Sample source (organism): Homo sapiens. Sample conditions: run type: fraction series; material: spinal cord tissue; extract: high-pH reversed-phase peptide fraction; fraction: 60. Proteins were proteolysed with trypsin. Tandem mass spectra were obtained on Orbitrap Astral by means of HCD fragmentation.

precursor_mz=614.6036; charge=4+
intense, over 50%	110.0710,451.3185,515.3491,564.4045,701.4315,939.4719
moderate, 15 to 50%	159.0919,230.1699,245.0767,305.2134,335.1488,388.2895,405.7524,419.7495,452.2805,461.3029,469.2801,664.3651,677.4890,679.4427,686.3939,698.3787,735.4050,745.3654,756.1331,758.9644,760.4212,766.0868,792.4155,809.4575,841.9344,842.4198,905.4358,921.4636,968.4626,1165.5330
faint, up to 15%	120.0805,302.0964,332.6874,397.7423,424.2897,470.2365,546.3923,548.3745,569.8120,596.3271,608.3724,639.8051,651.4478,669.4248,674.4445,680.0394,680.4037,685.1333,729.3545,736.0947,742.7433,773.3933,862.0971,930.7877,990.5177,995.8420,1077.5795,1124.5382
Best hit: (+304.21)-PLWHVFK(+304.21)PPPALEC(+57.02)R, probability 0.99
Molecular formula: C104[13C]14H181N25[15N]4O25S
Cleavages seen: 9 of 14
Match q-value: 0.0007
Protein's organism: Homo sapiens
Precursor neutral mass: 2454.385 Da
Stretches of unproven order: P1-L2, P10-E13, C14-R15
Fragment matches: y2 at 335.1488; y6 at 745.3654; y7 at 842.4198; y8 at 939.4719; y8^2 at 470.2365; y9^2 at 686.3939; y11^2 at 809.4575; b2 at 515.3491; b3 at 701.4315; b4^2 at 419.7495; b5^2 at 469.2801; b7^2 at 758.9644; y8-H2O at 921.4636; internal VFK(+304.21) at 679.4427; immonium H at 110.0710; immonium F at 120.0805; immonium W at 159.0919; cleaved tag at 305.2134